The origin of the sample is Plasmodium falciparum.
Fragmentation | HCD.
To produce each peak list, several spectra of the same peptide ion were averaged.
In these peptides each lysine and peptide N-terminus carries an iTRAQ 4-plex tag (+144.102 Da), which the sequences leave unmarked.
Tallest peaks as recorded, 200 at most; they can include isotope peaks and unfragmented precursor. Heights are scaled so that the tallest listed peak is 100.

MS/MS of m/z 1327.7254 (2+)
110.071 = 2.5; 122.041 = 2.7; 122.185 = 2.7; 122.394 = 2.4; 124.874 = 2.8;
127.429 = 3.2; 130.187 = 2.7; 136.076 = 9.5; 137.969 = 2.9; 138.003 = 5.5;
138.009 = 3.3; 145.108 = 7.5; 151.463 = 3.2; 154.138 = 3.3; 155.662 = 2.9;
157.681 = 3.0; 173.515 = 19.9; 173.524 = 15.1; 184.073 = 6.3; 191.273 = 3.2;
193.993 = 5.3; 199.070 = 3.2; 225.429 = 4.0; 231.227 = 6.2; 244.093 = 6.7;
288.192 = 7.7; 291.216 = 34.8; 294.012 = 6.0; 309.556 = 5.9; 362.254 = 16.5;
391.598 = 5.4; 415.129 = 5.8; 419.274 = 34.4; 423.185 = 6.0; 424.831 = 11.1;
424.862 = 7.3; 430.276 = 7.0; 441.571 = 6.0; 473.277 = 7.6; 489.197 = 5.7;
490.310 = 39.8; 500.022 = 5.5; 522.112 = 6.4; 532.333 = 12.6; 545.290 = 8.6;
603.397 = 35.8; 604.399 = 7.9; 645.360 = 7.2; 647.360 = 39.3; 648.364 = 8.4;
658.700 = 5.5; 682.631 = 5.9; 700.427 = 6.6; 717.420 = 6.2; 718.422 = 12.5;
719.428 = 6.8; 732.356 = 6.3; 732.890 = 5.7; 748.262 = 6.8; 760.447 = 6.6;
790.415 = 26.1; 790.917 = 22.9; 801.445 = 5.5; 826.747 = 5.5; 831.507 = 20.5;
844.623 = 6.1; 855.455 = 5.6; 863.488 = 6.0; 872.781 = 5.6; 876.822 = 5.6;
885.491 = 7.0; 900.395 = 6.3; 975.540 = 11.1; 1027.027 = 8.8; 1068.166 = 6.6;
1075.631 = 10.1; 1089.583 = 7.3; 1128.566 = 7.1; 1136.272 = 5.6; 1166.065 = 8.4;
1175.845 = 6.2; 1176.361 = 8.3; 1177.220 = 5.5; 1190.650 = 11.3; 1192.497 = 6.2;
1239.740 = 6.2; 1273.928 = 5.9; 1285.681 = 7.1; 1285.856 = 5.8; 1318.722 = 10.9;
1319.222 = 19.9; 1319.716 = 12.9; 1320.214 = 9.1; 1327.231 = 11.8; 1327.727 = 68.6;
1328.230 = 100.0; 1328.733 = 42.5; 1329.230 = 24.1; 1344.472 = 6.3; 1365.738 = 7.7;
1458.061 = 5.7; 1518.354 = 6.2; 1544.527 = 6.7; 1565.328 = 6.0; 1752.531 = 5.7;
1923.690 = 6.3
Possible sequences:
#1 KDDLTNNYLVDMILDIAGAK (prob. 99%)
Modifications: only the fixed ones
Elemental formula: C109[13C]9H196N27[15N]3O36S
Theoretical neutral mass: 2653.4362 Da
Matched intensity: 60%
Backbone bonds with an ion: 15 of 19
Order not shown by the fragments: K1-D2, T5-N6, Y8-L9, M12-I13
Matched peaks: imm Y (136.08), tag ion (145.11), y1 (291.22), y2 (362.25), y3 (419.27), y4 (490.31), b2 (532.33), y5 (603.40), y5 isotope (604.40), y11 2+ (645.36), b3 (647.36), b3 isotope (648.36), y6 (718.42), y6 isotope (719.43), b4 (760.45), b11 2+ (790.42), b11 2+ isotope (790.92), y7 (831.51), b6 (975.54), y9 (1075.63), b7 (1089.58), y10 (1190.65), parent-H2O 2+ (1318.72), parent-NH3 2+ (1319.22), parent-NH3 2+ isotope (1319.72), parent-NH3 2+ 2nd isotope (1320.21), parent 2+ (1327.73), parent 2+ isotope (1328.23), parent 2+ 2nd isotope (1328.73), parent 2+ 3rd isotope (1329.23), b9 (1365.74)